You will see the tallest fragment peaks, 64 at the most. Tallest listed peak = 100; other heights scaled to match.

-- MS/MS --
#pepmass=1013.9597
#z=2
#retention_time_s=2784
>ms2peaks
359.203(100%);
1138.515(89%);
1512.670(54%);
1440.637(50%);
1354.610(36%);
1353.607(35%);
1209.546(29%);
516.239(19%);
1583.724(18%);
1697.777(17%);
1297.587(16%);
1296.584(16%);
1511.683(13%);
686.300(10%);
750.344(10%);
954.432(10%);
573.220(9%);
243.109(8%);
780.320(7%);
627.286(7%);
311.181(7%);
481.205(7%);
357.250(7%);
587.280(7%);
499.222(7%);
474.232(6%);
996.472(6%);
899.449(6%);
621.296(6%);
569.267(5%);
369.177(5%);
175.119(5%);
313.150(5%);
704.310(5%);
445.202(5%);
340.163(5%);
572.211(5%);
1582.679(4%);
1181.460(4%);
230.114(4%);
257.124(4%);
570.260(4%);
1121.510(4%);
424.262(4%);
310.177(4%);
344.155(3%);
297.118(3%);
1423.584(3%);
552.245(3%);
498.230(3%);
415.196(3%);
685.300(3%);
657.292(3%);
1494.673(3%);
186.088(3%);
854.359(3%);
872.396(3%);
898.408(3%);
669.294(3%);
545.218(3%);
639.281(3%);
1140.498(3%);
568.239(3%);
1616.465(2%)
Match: TTQNAASGSAPSGFEFDPSR (confidence 99%)
Modifications: none
Theoretical neutral mass: 2025.9028 Da
Precursor error: +1.0 ppm
Matched intensity: 70%
Cleavages seen: 13 of 19
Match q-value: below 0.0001
Stretches of unproven order: T1-N4, P11-S12, G13-F14, P18-S19
Matched peaks: y1 at 175.119; y3 at 359.203; y4 at 474.232; y5 at 621.296; y6 at 750.344; y8 at 954.432; y10 at 1138.515; y11 at 1209.546; y12 at 1296.584; y13 at 1353.607; y14 at 1440.637; y15 at 1511.683; b4 at 445.202; b5 at 516.239; b6 at 587.280; y10-NH3 at 1121.510; y14-NH3 at 1423.584; y15-NH3 at 1494.673; b3-H2O at 313.150; b5-H2O at 498.230; b5-NH3 at 499.222; b6-H2O at 569.267; b6-NH3 at 570.260; b7-NH3 at 657.292; internal-NA at 186.088; internal-TQ at 230.114; internal-QN at 243.109; internal-NAA at 257.124; internal-TQN at 344.155; internal-TQNA at 415.196; internal-GFEF at 481.205; y12 M+1 at 1297.587; y13 M+1 at 1354.610

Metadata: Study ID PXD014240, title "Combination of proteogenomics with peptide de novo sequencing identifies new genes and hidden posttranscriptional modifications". In terms of species, the sample is from Sordaria macrospora. Sample conditions: strain: R19027 (wild type); genotype: wild type; genome: PRJNA391581; material: mycelium; time: 7 days; medium: BMM liquid medium; method: trypsin digestion, pH 8. Proteolytic enzyme: trypsin.